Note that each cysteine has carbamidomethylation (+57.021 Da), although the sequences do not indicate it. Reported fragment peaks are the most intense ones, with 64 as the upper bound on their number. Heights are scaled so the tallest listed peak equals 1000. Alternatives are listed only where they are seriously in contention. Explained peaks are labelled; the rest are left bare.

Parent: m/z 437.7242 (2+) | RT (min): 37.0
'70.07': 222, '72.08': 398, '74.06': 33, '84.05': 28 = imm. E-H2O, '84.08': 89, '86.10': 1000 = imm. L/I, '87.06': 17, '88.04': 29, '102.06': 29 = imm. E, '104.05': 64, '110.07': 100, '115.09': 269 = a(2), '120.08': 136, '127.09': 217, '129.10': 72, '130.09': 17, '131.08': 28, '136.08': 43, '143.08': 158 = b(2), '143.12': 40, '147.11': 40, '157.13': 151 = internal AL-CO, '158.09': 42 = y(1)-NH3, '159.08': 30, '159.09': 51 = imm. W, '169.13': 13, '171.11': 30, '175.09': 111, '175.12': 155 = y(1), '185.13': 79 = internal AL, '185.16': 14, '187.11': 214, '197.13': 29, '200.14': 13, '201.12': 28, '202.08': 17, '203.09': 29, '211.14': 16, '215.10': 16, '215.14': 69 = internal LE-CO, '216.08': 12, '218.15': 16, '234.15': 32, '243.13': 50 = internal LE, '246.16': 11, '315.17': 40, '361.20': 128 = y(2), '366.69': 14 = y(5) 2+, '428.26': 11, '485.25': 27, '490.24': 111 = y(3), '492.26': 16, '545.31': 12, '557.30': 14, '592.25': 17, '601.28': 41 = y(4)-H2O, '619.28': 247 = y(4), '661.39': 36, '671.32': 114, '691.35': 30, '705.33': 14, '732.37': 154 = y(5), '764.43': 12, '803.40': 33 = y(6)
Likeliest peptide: AALEEWR
Reliability: firm
Monoisotopic mass: 873.4345 Da | Precursor mass error: -0.7 ppm | Matched intensity: 53% | From protein: Methylmalonyl-CoA mutase (Pden_3681, A1B8A4)

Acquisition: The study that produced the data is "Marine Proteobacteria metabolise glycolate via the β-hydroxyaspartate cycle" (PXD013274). The sample was prepared from Paracoccus denitrificans PD1222. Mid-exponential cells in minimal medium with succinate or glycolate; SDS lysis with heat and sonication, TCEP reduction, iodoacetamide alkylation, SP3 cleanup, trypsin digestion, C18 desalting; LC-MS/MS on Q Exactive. Experimental condition: strain: PD1222; material: cells; time: mid-exponential phase; extract: SDS lysate, tryptic peptides (SP3). Cleavage enzyme: trypsin. The measurements were made on Q Exactive.